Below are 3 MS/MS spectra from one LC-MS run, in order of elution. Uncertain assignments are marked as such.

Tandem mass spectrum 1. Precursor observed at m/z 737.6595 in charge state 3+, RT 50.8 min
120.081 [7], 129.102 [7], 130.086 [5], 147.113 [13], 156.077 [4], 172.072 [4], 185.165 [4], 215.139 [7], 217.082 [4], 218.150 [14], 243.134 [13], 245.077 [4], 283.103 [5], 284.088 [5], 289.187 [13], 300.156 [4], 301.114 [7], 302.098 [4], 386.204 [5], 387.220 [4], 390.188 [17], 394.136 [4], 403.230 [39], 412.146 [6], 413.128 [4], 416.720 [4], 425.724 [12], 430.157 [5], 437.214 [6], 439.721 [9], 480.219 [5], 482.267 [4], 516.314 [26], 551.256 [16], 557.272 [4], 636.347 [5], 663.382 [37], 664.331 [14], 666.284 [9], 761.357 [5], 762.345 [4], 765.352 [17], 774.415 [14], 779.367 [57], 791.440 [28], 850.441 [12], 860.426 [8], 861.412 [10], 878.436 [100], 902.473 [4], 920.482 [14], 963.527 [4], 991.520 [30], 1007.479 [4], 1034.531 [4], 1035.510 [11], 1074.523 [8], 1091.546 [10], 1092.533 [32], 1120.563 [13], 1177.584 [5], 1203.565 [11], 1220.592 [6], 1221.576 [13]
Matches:
1. ADDAGLETPLC[+57.0215]SEQFGSGEAR via the M+1 peak	speculative
2. KYHC[+57.0215]SEC[+57.0215]DAAFSRSDHLK	speculative
The evidence is split between these peptides.
Precursor neutral mass: 2209.957 Da (M+1 peak)
Explained peaks, taking the likeliest candidate: b3 (302.10) | b5 (430.16) | b3-H2O (284.09) | b5-H2O (412.15) | imm F (120.08)

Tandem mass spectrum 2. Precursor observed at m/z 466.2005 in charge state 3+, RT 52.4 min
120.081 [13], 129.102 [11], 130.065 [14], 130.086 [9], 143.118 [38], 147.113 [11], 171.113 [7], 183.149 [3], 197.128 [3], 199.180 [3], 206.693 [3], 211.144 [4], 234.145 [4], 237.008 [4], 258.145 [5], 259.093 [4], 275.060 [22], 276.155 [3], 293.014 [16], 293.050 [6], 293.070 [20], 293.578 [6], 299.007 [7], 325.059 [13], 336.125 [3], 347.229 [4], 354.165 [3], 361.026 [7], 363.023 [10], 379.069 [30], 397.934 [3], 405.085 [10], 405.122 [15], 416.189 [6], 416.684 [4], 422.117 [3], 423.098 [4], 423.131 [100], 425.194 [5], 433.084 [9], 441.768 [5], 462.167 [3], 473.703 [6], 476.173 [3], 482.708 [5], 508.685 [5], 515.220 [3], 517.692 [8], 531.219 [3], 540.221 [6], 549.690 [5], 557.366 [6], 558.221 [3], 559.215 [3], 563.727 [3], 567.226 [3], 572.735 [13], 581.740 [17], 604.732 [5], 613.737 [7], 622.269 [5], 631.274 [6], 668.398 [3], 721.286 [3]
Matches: no confident match
Precursor neutral mass: 1395.580 Da

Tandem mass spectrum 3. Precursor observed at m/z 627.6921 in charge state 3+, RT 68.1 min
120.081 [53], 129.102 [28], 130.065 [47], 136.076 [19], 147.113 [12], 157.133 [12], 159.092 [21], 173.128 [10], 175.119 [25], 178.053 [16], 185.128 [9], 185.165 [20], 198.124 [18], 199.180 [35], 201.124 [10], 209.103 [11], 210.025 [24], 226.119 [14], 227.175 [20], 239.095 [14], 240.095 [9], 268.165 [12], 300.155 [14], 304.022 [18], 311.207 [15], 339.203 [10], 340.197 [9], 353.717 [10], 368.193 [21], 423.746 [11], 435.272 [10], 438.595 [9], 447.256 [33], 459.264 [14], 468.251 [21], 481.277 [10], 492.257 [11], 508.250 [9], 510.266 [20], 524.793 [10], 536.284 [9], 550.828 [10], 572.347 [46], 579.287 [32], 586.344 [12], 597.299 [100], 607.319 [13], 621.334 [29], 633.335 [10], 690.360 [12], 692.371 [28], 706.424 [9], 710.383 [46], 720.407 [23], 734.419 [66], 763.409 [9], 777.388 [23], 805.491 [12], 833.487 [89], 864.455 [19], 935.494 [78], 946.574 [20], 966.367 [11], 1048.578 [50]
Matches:
1. ILAHGELVLAT[-18.0106]AISSFTR	good
Calculated mass: 1880.0520 Da | Precursor mass error: +1.3 ppm | Share of listed intensity explained: 63% | Bonds covered: 12 of 17 | Source protein: Transducin-like enhancer protein 6 (TLE6, Q9H808) | Precursor neutral mass: 1880.054 Da
Explained peaks: y1 (175.12) | y4 (510.27) | y5 (597.30) | y6 (710.38) | y8 (864.46) | y9 (935.49) | y9²⁺ (468.25) | y10 (1048.58) | y10²⁺ (524.79) | b2 (227.18) | b4 (435.27) | b6 (621.33) | b7 (734.42) | b8 (833.49) | b9 (946.57) | b11²⁺ (550.83) | b12²⁺ (586.34) | y4-H2O (492.26) | y5-H2O (579.29) | y6-H2O (692.37) | y7-H2O (763.41) | a2 (199.18) | a7 (706.42) | a8 (805.49) | int LA-CO (157.13) | int IS-CO (173.13) | int LA (185.13) | int IS (201.12) | int AH (209.10) | int AT[-18.0106]A (226.12) | int LAT[-18.0106] (268.17) | int GEL (300.16) | int LAT[-18.0106]A (339.20) | imm F (120.08)

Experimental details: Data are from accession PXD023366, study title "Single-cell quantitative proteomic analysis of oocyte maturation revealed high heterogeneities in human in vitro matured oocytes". The sample was taken from Homo sapiens. Sample details: material: oocyte (single cell); time: metaphase II; treatment: in vivo maturation. Enzyme used for proteolysis: trypsin. For these measurements the instrument was Q Exactive HF and fragmentation was done by HCD.